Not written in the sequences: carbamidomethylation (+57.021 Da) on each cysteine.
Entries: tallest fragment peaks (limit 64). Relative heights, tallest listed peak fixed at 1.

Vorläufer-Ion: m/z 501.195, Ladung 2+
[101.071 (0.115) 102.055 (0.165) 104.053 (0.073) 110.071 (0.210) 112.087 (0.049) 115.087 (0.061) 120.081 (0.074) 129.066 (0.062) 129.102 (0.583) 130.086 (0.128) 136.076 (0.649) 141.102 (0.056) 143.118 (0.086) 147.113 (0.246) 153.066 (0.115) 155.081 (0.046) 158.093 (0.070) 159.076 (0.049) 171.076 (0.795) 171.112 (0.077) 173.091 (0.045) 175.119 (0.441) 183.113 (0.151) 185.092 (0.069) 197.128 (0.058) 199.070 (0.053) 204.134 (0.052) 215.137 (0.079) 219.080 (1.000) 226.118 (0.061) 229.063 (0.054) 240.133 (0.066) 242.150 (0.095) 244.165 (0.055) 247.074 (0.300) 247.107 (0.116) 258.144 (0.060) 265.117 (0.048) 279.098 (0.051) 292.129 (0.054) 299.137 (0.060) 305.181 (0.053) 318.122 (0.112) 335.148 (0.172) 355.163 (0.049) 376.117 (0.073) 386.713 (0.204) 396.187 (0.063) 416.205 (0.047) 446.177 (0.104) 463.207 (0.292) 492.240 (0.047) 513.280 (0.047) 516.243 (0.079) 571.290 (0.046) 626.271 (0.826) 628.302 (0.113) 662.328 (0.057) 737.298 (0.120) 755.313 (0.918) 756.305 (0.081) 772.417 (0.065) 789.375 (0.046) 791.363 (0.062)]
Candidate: DMEYQCR (prob. 99%)
Chemical formula: C39H60N12O15S2
Bonds covered: 5 of 6
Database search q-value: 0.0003
From protein: Platelet endothelial cell adhesion molecule (Pecam1, Q08481)
Location: 460-466
Protein's organism: Mus musculus
Measured neutral mass: 1000.375 Da
Order taken from the database: D1-M2
Assignments: 101.071 is Imm-Q; 102.055 is Imm-E; 104.053 is Imm-M; 112.087 is Imm-R-NH3; 136.076 is Imm-Y; 158.093 is y1-NH3; 175.119 is y1; 219.080 is a2; 229.063 is b2-H2O; 247.074 is b2; 292.129 is YQ internal; 318.122 is y2-NH3; 335.148 is y2; 376.117 is b3; 446.177 is y3-NH3; 463.207 is y3; 626.271 is y4; 737.298 is y5-H2O; 755.313 is y5

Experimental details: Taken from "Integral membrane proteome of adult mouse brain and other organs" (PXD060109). This one is from Mus musculus. Sample conditions: genotype: wild type; material: lung; extract: integral membrane fraction (carbonate-extracted); time: adult. The protease here was trypsin.